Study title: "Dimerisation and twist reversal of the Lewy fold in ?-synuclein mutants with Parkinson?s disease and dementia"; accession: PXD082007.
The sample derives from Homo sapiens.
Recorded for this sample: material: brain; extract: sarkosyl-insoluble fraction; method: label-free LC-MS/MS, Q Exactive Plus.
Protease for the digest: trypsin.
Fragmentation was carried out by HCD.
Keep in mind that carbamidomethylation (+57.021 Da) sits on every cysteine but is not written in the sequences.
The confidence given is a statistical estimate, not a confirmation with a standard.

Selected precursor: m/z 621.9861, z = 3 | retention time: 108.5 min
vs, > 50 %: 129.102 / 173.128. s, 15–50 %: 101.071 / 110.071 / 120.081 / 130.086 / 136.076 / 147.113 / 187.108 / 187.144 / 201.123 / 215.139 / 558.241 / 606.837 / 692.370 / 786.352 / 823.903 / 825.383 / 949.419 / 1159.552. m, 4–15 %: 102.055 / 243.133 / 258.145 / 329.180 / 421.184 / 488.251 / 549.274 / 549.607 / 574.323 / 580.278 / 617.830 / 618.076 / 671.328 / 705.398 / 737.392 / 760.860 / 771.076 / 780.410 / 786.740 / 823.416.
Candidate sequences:
1. SIQFKTPIYDLHCNK, probability 0.99
Elemental formula: C84H130N22O24S; Monoisotopic mass: 1862.9349 Da; Precursor mass error: +0.8 ppm; Share of listed intensity explained: 61%; Backbone bonds with an ion: 9 of 14; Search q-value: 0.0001; Source protein: BCAS3 microtubule associated cell migration factor (BCAS3, Q9H6U6); Residues: 180-194; Species: Homo sapiens; Neutral mass: 1862.936 Da
Fragment ions:
101.071	imm Q
110.071	imm H
120.081	imm F
129.102	y1-H2O
130.086	y1-NH3
136.076	imm Y
147.113	y1
173.128	a2
201.123	b2
329.180	b3
421.184	y3
558.241	y4
580.278	y9^2
671.328	y5
705.398	b6
786.352	y6
823.416	y13-H2O^2
823.903	y13-NH3^2
949.419	y7
1159.552	y9